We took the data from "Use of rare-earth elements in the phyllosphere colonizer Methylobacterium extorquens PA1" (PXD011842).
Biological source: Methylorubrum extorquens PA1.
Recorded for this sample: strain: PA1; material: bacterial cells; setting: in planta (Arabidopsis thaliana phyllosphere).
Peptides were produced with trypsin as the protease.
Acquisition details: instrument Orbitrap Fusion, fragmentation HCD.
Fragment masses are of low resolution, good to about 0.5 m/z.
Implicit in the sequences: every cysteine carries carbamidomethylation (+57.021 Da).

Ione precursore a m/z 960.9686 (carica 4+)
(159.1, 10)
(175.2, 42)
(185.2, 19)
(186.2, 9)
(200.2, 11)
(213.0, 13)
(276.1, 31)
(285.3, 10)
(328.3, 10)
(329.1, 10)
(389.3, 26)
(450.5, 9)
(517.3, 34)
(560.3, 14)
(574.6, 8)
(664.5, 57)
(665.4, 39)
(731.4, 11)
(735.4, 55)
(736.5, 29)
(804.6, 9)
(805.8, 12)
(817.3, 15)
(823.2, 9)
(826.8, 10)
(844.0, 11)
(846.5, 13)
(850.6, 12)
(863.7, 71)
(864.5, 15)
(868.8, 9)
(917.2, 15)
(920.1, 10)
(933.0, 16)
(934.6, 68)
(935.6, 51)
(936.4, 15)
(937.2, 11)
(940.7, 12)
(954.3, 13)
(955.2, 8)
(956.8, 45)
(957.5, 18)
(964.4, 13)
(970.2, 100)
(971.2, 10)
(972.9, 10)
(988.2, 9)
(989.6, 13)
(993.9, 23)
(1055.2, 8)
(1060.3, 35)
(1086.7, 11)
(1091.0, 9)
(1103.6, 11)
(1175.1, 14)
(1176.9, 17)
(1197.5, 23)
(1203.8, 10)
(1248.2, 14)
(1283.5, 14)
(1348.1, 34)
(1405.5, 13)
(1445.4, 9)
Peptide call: LVDTMIKDGLWDAFNGYHMGQTAENVAQAFQLTR
Conf.: very high
PTMs: none; Error: +1.4 ppm; Explained intensity: 56%
What each peak is:
(159.1, 10) imm. W
(175.2, 42) y1
(185.2, 19) a2
(186.2, 9) ?
(200.2, 11) ?
(213.0, 13) b2
(276.1, 31) y2
(285.3, 10) ?
(328.3, 10) b3
(329.1, 10) ?
(389.3, 26) y3
(450.5, 9) ?
(517.3, 34) y4
(560.3, 14) b5
(574.6, 8) y10++
(664.5, 57) y5
(665.4, 39) ?
(731.4, 11) ?
(735.4, 55) y6
(736.5, 29) y6 isotope
(804.6, 9) ?
(805.8, 12) ?
(817.3, 15) ?
(823.2, 9) ?
(826.8, 10) ?
(844.0, 11) ?
(846.5, 13) y7-NH3
(850.6, 12) ?
(863.7, 71) y7
(864.5, 15) y7 isotope
(868.8, 9) ?
(917.2, 15) ?
(920.1, 10) ?
(933.0, 16) ?
(934.6, 68) y8
(935.6, 51) y8 isotope
(936.4, 15) ?
(937.2, 11) ?
(940.7, 12) ?
(954.3, 13) ?
(955.2, 8) ?
(956.8, 45) precursor-H2O++++
(957.5, 18) ?
(964.4, 13) ?
(970.2, 100) ?
(971.2, 10) ?
(972.9, 10) ?
(988.2, 9) ?
(989.6, 13) ?
(993.9, 23) ?
(1055.2, 8) ?
(1060.3, 35) b29+++
(1086.7, 11) b10
(1091.0, 9) ?
(1103.6, 11) ?
(1175.1, 14) ?
(1176.9, 17) ?
(1197.5, 23) b21++
(1203.8, 10) ?
(1248.2, 14) ?
(1283.5, 14) b23++
(1348.1, 34) b24++ or y12
(1405.5, 13) ?
(1445.4, 9) b26-H2O++